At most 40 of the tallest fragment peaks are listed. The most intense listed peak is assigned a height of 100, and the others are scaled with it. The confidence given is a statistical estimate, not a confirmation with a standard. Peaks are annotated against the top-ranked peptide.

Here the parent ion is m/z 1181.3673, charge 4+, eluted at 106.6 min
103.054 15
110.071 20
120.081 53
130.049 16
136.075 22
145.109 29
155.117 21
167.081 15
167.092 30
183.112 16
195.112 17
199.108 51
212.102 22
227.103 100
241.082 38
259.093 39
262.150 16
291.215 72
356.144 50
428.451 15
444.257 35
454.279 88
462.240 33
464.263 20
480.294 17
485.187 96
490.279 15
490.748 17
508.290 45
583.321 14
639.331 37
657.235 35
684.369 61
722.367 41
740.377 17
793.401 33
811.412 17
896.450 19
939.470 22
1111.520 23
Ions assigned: Y immonium 136.075, tag ion 145.109, PE-CO internal 199.108, PE internal 227.103, EE-H2O internal 241.082, EE internal 259.093, y1+ 291.215, PEE internal 356.144, y2+ 454.279, a3+ 480.294, PEEE internal 485.187, b3-H2O+ 490.279, b3+ 508.290, y3+ 583.321, b4+ 639.331, y4+ 684.369, b5-H2O+ 722.367, b5+ 740.377, b6-H2O+ 793.401, b6+ 811.412, y6+ 896.450, b7+ 939.470, b9+ 1111.520
Peptide candidates:
1. (+144.10)-VTYMTAQGDPEEEVIGTVMVPGSQNNLLLK(+144.10)PLLPDTEYK(+144.10) - fairly high, 90%
PTMs: an iTRAQ 4-plex tag on the N-terminus, an iTRAQ 4-plex tag on K30 and an iTRAQ 4-plex tag on K39 | Molecular formula: C202[13C]9H341N48[15N]3O66S2 | Intensity explained: 70% | Bond coverage: 11 of 38 | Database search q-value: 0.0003

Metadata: Species of origin: Homo sapiens. Sample details: material: brain vessel tissue; groups in itraq mix: control and three intracranial aneurysm subgroups (pooled). enzyme=trypsin. Fragmentation was carried out by HCD, with LTQ Orbitrap as the instrument.